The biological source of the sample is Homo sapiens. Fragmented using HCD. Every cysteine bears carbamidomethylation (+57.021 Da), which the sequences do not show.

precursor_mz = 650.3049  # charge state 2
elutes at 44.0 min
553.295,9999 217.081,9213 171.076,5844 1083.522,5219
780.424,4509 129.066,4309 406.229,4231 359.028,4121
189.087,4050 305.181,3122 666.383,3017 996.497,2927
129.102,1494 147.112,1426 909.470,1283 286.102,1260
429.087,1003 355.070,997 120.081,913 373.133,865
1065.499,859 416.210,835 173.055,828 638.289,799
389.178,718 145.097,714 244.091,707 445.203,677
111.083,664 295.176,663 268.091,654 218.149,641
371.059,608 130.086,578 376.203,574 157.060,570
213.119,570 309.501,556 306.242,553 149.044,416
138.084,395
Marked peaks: 147.112 -> y1, 218.149 -> y2, 305.181 -> y3, 406.229 -> y4, 553.295 -> y5, 666.383 -> y6, 780.424 -> y7, 909.470 -> y8, 996.497 -> y9, 1083.522 -> y10, 217.081 -> b2, 129.102 -> y1-H2O, 130.086 -> y1-NH3, 286.102 -> b3-H2O, 373.133 -> b4-H2O, 189.087 -> a2, 244.091 -> int EN, 120.081 -> Imm-F
Peptide candidates: {"TDSSENIFTSAK": "99%"}
Modifications: none | Molecular formula: C54H86N14O23 | Theoretical neutral mass: 1298.5990 Da | Mass error: -2.9 ppm | Intensity explained: 67% | Backbone bonds with an ion: 10 of 11 | Protein match: Intraflagellar transport-associated protein (IFTAP, Q86VG3) | Taxon: Homo sapiens | Observed mass: 1298.595 Da | Order not shown by the fragments: T1-D2